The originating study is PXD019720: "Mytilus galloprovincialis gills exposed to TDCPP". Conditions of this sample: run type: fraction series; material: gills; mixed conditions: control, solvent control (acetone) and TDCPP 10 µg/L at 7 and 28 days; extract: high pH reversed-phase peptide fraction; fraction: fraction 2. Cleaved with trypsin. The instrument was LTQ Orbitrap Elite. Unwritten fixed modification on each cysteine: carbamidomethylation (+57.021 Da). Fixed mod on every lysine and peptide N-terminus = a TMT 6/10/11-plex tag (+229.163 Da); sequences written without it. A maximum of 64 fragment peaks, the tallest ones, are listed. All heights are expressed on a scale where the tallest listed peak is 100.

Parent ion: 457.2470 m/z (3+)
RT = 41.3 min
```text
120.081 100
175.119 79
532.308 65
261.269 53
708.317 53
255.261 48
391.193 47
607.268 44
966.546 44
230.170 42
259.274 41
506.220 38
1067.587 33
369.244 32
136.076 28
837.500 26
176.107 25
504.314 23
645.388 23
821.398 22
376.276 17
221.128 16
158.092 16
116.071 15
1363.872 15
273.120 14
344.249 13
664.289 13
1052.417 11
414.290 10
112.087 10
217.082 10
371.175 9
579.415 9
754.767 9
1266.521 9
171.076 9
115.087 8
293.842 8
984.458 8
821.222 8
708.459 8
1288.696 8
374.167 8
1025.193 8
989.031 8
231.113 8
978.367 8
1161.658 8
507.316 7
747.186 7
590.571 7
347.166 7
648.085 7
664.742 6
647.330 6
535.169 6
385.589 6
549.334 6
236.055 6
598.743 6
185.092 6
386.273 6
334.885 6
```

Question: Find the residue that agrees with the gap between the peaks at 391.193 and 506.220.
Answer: A gap of 115.027 fits aspartate (D), residue mass 115.027.

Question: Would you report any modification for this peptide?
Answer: No modifications to list.

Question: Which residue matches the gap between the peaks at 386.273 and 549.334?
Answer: The peaks are 163.061 apart, matching tyrosine (Y) with residue mass 163.063.

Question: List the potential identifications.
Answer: RYITTDTDR (confidence 99%)

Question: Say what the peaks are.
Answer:
m/z 112.087: Imm-R-NH3
m/z 136.076: Imm-Y
m/z 158.092: y1-NH3
m/z 175.119: y1
m/z 230.170: whole tag
m/z 273.120: y2-NH3
m/z 374.167: y3-NH3
m/z 386.273: b1
m/z 391.193: y3
m/z 506.220: y4
m/z 532.308: b2-NH3
m/z 549.334: b2
m/z 607.268: y5
m/z 645.388: b3-NH3
m/z 708.317: y6
m/z 821.398: y7
m/z 984.458: y8

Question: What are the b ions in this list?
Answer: b1 and b2.

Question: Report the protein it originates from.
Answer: Reticulocalbin-3 (MGAL_10B092212B, A0A8B6GTW9), residues 135 to 143.

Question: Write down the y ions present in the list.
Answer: y1, y3, y4, y5, y6, y7 and y8.